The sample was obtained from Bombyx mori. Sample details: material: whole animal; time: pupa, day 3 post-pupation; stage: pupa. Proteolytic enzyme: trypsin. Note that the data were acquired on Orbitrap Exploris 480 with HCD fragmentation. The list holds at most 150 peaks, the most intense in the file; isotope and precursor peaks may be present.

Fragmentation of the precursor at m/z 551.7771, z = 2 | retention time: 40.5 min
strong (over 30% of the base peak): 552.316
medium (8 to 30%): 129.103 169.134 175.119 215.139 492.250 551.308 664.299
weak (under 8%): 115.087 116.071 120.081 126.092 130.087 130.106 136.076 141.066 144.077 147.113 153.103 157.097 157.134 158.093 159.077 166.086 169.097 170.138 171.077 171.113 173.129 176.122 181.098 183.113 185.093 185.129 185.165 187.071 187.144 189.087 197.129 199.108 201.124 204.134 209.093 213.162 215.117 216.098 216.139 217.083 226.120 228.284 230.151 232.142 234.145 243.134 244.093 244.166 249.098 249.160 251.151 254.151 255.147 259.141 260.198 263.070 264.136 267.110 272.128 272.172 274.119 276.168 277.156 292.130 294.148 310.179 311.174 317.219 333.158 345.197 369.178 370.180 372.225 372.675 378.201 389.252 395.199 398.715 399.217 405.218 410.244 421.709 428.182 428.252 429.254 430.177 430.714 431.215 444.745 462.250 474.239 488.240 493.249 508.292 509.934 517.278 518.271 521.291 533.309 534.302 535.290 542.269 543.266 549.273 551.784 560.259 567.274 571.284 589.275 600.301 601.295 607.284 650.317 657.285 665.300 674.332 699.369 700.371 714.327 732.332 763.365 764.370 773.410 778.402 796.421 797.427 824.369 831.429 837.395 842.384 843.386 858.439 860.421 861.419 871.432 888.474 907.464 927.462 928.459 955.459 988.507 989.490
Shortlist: {"IEPVGDPTM(+15.99)K": "confident"}
Modifications: oxidation on M9; Calculated monoisotopic mass: 1101.5376 Da; Error: +1.8 ppm; Intensity explained: 32%; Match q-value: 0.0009; Protein match: KETTIN (Bmkettin, Q8T103); Protein positions: 660-669; Measured neutral mass: 1101.540 Da
Explained peaks: {"147.113": "y(1)", "294.148": "y(2)", "395.199": "y(3)", "492.250": "y(4)", "664.299": "y(6)", "763.365": "y(7)", "860.421": "y(8)", "430.714": "y(8)++", "243.134": "b(2)", "129.103": "y(1)-H2O", "130.087": "y(1)-NH3", "230.151": "y(2)-CH4SO", "428.252": "y(4)-CH4SO", "474.239": "y(4)-H2O", "600.301": "y(6)-CH4SO", "699.369": "y(7)-CH4SO", "796.421": "y(8)-CH4SO", "398.715": "y(8)-CH4SO++", "421.709": "y(8)-H2O++", "215.139": "a(2)", "543.266": "prec-NH3++", "254.151": "internal PVG", "369.178": "internal PVGD", "130.106": "y(1)-H2O 13C", "370.180": "internal PVGD 13C", "399.217": "y(8)-CH4SO++ 13C", "429.254": "y(4)-CH4SO 13C", "431.215": "y(8)++ 13C", "493.249": "y(4) 13C", "665.300": "y(6) 13C", "700.371": "y(7)-CH4SO 13C", "764.370": "y(7) 13C", "797.427": "y(8)-CH4SO 13C", "861.419": "y(8) 13C"}